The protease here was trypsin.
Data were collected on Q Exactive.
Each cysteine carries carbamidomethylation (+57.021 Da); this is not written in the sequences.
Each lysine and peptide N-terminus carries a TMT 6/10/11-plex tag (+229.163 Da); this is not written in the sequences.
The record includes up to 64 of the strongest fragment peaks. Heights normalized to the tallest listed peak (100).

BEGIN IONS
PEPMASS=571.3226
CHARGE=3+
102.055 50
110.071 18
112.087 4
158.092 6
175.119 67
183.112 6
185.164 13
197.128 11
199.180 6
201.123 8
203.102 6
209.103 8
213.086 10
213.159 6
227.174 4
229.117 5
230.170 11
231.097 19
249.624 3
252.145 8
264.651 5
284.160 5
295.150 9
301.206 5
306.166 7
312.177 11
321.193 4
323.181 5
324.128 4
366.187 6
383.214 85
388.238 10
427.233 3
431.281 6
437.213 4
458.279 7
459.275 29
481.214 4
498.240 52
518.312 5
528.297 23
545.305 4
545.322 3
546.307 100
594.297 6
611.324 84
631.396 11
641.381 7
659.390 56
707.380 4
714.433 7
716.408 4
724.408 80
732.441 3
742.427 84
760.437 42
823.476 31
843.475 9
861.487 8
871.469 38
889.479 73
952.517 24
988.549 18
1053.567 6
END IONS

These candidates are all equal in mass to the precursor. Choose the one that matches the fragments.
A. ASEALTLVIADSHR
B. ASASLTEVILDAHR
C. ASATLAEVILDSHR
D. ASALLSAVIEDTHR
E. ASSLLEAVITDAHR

B = ASASLTEVILDAHR.

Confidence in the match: secure
Fragment ions: 175.119 [y1], 312.177 [y2], 383.214 [y3], 498.240 [y4], 249.624 [y4(2+)], 611.324 [y5], 306.166 [y5(2+)], 724.408 [y6], 823.476 [y7], 952.517 [y8], 1053.567 [y9], 301.206 [b1], 388.238 [b2], 459.275 [b3], 546.307 [b4], 659.390 [b5], 760.437 [b6], 889.479 [b7], 988.549 [b8], 158.092 [y1-NH3], 295.150 [y2-NH3], 366.187 [y3-NH3], 481.214 [y4-NH3], 594.297 [y5-NH3], 707.380 [y6-NH3], 528.297 [b4-H2O], 641.381 [b5-H2O], 742.427 [b6-H2O], 871.469 [b7-H2O], 431.281 [a3], 518.312 [a4], 631.396 [a5], 732.441 [a6], 861.487 [a7], 183.112 [int(SL-H2O)], 185.164 [int(VI-CO)], 199.180 [int(IL-CO)], 201.123 [int(SL)], 203.102 [int(TE-CO)], 209.103 [int(AH)], 213.086 [int(TE-H2O)], 213.159 [int(VI)], 227.174 [int(IL)], 229.117 [int(EV)], 231.097 [int(TE)], 324.128 [int(DAH)], 437.213 [int(LDAH)], 102.055 [imm E], 110.071 [imm H], 112.087 [imm R-NH3], 230.170 [whole tag]